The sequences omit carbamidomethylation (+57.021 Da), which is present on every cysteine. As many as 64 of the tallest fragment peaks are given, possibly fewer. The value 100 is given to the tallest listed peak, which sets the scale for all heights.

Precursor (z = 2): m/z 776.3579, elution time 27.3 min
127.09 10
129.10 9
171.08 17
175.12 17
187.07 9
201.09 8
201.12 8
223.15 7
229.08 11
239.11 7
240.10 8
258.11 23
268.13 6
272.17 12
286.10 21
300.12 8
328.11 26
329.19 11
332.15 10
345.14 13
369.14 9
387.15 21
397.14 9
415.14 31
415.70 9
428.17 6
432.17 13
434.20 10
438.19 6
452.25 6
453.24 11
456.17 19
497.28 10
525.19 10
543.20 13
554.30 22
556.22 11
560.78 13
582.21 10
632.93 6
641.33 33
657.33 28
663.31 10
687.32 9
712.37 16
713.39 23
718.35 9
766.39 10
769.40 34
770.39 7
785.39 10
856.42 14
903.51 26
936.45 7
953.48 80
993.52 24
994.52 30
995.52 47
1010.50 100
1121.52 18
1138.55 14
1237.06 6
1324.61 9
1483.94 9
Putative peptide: (+43.01)-SPGEQGPSGASGPAGPR
Certainty: high
Calculated monoisotopic mass: 1550.7073 Da | Intensity explained: 44% | Bond coverage: 13 of 16 | From protein: Collagen alpha-1(I) chain (COL1A1, P02452) | Protein's organism: Homo sapiens | Neutral mass: 1550.701 Da | Order taken from the database: S1-P2, G3-E4, P13-A14
Assigned peaks:
- 175.12: y1+
- 272.17: y2+
- 329.19: y3+
- 497.28: y5+
- 554.30: y6+
- 641.33: y7+
- 712.37: y8+
- 769.40: y9+
- 856.42: y10+
- 953.48: y11+
- 1010.50: y12+
- 1138.55: y13+
- 1324.61: y15+
- 936.45: y11-NH3+
- 1121.52: y13-NH3+
- 560.78: y13-H2O++
- 525.19: b5-NH3+
- 582.21: b6-NH3+
- 187.07: internal GE
- 240.10: internal EQ-H2O
- 258.11: internal EQ

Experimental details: The sample was taken from Homo sapiens. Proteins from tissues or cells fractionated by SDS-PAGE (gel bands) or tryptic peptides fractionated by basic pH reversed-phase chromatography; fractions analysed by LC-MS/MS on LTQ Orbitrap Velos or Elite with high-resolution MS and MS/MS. The sample: clinical group: histologically normal; time: fetal; material: placenta; extract: basic reversed-phase peptide fractionation; method: basic reversed-phase fractionation, LTQ Orbitrap Elite; fraction: 06. Tandem mass spectra were obtained by HCD.